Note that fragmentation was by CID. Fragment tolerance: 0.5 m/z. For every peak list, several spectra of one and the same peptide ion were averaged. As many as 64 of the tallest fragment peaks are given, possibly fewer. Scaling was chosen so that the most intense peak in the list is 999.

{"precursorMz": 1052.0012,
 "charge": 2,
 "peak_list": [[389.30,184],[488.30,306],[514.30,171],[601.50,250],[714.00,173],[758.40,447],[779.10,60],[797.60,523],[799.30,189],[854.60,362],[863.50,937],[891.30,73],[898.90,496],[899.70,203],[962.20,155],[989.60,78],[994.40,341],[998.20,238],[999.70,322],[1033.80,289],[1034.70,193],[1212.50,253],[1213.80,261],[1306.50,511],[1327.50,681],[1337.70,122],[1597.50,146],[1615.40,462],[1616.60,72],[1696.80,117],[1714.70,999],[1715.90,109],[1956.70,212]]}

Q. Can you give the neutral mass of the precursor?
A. With 1.00728 as the proton mass, (m/z − 1.00728) × 2 = 2101.988 Da.

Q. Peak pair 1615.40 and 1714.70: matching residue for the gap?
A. Here the gap is 99.30, a match for valine (V) with its residue mass of 99.07.

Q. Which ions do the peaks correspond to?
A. {"b16": 1714.70, "y16++": 863.50, "y12": 1327.50, "y7": 797.60, "b12": 1306.50, "y17++": 898.90, "b15": 1615.40, "b7-H2O": 758.40, "y16-H2O++": 854.60, "y4": 488.30, "y11": 1212.50, "y5": 601.50, "b18": 1956.70, "y3": 389.30, "y13++": 714.00, "b9": 962.20, "b15-H2O": 1597.50, "b16-H2O": 1696.80, "b8": 891.30, "b15 isotope": 1616.60}

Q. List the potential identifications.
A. C[+39.9949]YAPDSVDAENTPVIVEIK (prob. 0.99)

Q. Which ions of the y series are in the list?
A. y3, y4, y5, y7, y11, y12, y13, y16 and y17.

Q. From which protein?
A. Intermembrane lipid transfer protein vps1302 (vps1302, O42926), residues 891 to 909.

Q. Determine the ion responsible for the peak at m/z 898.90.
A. m/z 898.90 is assigned as y17++, that is, the last 17 residues (APDSVDAENTPVIVEIK), charge 2+.